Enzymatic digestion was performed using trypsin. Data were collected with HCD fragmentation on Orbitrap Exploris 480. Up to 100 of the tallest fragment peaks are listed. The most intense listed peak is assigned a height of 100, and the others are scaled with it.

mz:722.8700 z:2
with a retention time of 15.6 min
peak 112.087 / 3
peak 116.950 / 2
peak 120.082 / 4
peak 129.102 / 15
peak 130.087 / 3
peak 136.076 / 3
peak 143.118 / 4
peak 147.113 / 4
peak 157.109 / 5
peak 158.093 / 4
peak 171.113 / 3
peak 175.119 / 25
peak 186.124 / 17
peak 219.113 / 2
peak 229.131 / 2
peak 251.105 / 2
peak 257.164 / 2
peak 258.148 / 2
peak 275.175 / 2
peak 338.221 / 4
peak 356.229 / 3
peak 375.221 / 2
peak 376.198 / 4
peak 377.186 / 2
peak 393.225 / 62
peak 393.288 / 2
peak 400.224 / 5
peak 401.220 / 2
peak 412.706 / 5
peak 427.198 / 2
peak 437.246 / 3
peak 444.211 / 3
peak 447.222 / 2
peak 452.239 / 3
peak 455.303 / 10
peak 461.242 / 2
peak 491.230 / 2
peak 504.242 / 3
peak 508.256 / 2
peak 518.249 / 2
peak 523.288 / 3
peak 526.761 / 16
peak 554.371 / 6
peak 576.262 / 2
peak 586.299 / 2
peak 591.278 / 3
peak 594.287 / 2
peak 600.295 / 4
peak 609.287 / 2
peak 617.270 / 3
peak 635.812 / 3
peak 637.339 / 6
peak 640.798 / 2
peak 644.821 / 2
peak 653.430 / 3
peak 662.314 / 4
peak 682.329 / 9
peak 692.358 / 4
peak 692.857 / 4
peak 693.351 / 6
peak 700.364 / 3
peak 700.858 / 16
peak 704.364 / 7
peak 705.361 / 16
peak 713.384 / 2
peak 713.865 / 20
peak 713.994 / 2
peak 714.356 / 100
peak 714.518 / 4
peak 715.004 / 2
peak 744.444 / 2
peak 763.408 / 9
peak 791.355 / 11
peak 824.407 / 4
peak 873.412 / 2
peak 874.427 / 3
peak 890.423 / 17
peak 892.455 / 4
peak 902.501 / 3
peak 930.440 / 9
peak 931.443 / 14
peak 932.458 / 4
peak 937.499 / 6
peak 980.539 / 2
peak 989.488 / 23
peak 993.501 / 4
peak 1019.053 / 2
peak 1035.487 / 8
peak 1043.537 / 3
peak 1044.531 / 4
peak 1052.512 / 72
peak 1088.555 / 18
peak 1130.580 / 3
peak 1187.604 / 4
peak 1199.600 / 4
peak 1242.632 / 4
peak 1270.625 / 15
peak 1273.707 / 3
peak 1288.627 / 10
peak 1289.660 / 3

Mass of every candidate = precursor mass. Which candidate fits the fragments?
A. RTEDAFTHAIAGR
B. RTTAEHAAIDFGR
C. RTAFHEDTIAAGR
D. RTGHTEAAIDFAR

D (RTGHTEAAIDFAR). Matched b and y ions: 6 for A, 7 for B, 6 for C and 22 for D.

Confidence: 0.99
Annotated peaks: 112.087 is immonium R-NH3; 120.082 is immonium F; 157.109 is y1-H2O; 158.093 is y1-NH3; 175.119 is y1; 219.113 is internal FA; 229.131 is y2-NH3; 376.198 is y3-NH3; 377.186 is b7^2+; 393.225 is y3; 412.706 is b8^2+; 447.222 is internal AIDF; 452.239 is b4; 491.230 is y4-NH3; 508.256 is y4; 518.249 is b10-NH3^2+; 526.761 is b10^2+; 591.278 is b11-H2O^2+; 594.287 is y11^2+; 600.295 is b11^2+; 635.812 is b12^2+; 644.821 is y12^2+; 682.329 is b6; 713.865 is prec-H2O^2+; 714.356 is prec-NH3^2+; 763.408 is y7; 824.407 is b8; 874.427 is y8-H2O; 892.455 is y8; 937.499 is b9; 993.501 is y9; 1035.487 is b10-NH3; 1052.512 is b10; 1130.580 is y10; 1199.600 is b11; 1242.632 is a12; 1270.625 is b12; 1288.627 is y12